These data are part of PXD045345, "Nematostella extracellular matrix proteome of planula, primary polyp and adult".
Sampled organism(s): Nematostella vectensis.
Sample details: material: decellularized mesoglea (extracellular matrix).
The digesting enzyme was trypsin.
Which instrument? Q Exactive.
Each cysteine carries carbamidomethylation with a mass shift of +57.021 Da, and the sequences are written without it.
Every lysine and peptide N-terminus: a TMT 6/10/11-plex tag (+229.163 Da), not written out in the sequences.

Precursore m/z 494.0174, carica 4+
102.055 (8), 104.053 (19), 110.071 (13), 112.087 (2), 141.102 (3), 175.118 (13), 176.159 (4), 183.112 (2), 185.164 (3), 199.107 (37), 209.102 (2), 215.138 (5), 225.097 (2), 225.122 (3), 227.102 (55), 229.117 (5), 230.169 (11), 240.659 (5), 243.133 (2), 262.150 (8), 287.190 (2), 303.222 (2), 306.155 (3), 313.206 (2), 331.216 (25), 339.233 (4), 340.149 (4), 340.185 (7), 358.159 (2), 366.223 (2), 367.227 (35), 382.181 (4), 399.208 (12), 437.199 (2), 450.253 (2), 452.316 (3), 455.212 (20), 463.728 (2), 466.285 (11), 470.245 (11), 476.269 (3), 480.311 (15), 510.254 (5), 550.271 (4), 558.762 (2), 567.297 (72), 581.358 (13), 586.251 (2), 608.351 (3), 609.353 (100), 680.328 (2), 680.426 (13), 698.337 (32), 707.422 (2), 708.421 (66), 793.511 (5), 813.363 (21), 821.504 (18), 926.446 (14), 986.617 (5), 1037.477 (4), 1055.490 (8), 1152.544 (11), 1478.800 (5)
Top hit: HIEVIPEIDMPAHSR 99%
PTMs: only the fixed ones
Monoisotopic mass: 1972.0403 Da
Explained intensity: 89%
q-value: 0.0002
Protein match: beta-N-acetylhexosaminidase (NEMVEDRAFT_v1g200451, A7RQ54)
Protein's organism: Nematostella vectensis
Observed mass: 1972.040 Da
Order taken from the database: none
Fragment ions: 102.055 is E immonium, 104.053 is M immonium, 110.071 is H immonium, 112.087 is R-NH3 immonium, 175.118 is y(1), 199.107 is internal PE-CO, 209.102 is internal AH, 215.138 is internal IE-CO, 225.097 is internal HS, 225.122 is internal IE-H2O, 227.102 is internal PE, 229.117 is internal EV, 230.169 is intact tag, 240.659 is b(2)^2, 243.133 is internal IE, 262.150 is y(2), 306.155 is internal PAH, 339.233 is a(1), 340.149 is internal EID-H2O, 340.185 is internal IPE, 358.159 is internal EID, 367.227 is b(1), 382.181 is y(3)-NH3, 399.208 is y(3), 452.316 is a(2), 455.212 is y(8)-NH3^2, 463.728 is y(8)^2, 470.245 is y(4), 480.311 is b(2), 550.271 is y(5)-NH3, 567.297 is y(5), 581.358 is a(3), 586.251 is internal PEIDM, 609.353 is b(3), 680.328 is y(6)-H2O, 680.426 is a(4), 698.337 is y(6), 708.421 is b(4), 793.511 is a(5), 813.363 is y(7), 821.504 is b(5), 926.446 is y(8), 1037.477 is y(9)-H2O, 1055.490 is y(9), 1152.544 is y(10)